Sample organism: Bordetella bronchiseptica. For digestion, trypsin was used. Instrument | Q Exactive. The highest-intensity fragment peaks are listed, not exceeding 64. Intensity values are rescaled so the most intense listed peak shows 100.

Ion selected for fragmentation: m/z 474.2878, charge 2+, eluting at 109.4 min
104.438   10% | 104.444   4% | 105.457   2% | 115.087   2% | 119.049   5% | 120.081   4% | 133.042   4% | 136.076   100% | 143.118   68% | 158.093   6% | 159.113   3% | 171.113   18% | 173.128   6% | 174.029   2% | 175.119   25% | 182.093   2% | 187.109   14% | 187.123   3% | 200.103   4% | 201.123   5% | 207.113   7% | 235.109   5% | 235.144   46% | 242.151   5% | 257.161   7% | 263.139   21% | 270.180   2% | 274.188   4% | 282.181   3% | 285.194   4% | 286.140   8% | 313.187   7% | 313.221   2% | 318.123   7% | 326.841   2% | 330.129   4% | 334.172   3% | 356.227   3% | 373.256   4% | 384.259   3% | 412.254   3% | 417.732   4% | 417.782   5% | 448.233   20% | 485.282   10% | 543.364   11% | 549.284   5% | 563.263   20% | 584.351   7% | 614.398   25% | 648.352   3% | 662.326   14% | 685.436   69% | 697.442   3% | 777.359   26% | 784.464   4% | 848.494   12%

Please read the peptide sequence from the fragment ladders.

Precursor record: m/z 474.2878 | charge 2+ | neutral mass 946.561 Da.

y series, read from the C-terminus, beginning at water plus a proton (19.018):
y1 175.119: +156.101 = R
y2 274.188: +99.069 = V
y3 373.256: +99.068 = V
y5 543.364: +170.108 = maybe A + V, or G + L/I; order not shown
y6 614.398: +71.034 = A
y7 685.436: +71.038 = A
y8 848.494: +163.058 = Y
Step from the last y ion to MH+: 99.07 = V

b series, reading in from the N-terminus, initial value a proton (1.007):
b2 263.139: +262.132 = maybe V + Y; order not shown
b3 334.172: +71.033 = A

Result: VYAA<gap 170.108>VVR, incomplete where a mass is shown.

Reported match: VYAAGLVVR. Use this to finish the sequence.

- GL: calculated 170.106, observed 170.108
The peptide's calculated mass is 946.560 Da.

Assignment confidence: 99%
Fragment ions:
175.119	y1+
274.188	y2+
373.256	y3+
543.364	y5+
614.398	y6+
685.436	y7+
848.494	y8+
263.139	b2+
334.172	b3+
158.093	y1-NH3+
257.161	y2-NH3+
356.227	y3-NH3+
235.144	a2+
200.103	internal AAG
207.113	internal YA-CO
235.109	internal YA
242.151	internal AGL
270.180	internal GLV
313.187	internal AAGL
136.076	Imm-Y
Probably co-isolated: GLDVDLC(+57.02)R [z=2] - b2+ 171.113, b3+ 286.140, y3+ 448.233, y4+ 563.263, y5+ 662.326, y6+ 777.359